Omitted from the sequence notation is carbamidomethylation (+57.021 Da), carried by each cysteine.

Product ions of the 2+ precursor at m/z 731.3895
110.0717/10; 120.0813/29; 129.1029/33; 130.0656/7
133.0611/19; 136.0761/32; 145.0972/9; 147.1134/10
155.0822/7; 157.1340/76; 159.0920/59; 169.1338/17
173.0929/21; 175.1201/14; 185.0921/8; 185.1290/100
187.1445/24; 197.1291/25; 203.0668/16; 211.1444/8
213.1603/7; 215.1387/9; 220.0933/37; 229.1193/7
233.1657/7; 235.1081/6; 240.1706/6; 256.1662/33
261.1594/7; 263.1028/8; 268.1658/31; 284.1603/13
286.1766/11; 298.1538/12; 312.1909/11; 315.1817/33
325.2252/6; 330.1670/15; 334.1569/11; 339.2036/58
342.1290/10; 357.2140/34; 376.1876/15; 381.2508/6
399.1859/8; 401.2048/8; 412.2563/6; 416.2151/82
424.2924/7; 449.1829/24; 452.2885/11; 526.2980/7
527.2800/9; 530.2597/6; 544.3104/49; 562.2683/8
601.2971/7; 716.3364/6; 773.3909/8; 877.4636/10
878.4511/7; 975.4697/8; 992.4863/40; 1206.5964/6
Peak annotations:
133.0611 → y1 +N
220.0933 → y2 +S
416.2151 → y4 +PV
544.3104 → y5 +K
877.4636 → y7 +FW
992.4863 → y8 +D
185.1290 → b2 +AL
256.1662 → b3 +A
357.2140 → b4 +T
203.0668 → y2-NH3
399.1859 → y4-NH3
526.2980 → y5-H2O
527.2800 → y5-NH3
339.2036 → b4-H2O
452.2885 → b5-H2O
157.1340 → a2
145.0972 → int AT-CO
155.0822 → int AT-H2O
169.1338 → int PV-CO
173.0929 → int AT
187.1445 → int TI-CO
197.1291 → int PV
215.1387 → int TI
229.1193 → int ID
235.1081 → int DF-CO
263.1028 → int DF
268.1658 → int LAT-H2O
284.1603 → int PVS
286.1766 → int LAT
315.1817 → int WK
325.2252 → int KPV
330.1670 → int TID
334.1569 → int FW
376.1876 → int IDF
401.2048 → int ATID
412.2563 → int KPVS
449.1829 → int DFW
562.2683 → int IDFW
120.0813 → immonium F
159.0920 → immonium W
Interpretation: ALATIDFWKPVSN (prob. 0.99)
Calculated monoisotopic mass: 1460.7664 Da
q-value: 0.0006
Species: Sordaria macrospora
Precursor neutral mass: 1460.764 Da
Order taken from the database: A1-L2, F7-W8, P10-V11

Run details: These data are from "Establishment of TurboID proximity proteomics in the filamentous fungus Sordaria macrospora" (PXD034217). The sample was prepared from Sordaria macrospora. Conditions of this sample: material: mycelium; medium: Sordaria Westergaard's medium with 50 nM biotin and 40 mg/L arginine; time: 4 days growth; treatment: biotin boost 10 µM, 30 min; extract: biotin affinity purification (Strep-Tactin). The peptides come from proteins digested with trypsin. The experiment used Q Exactive HF as its mass spectrometer. Where isotope peaks gave a fragment's charge, it was converted to its singly charged m/z.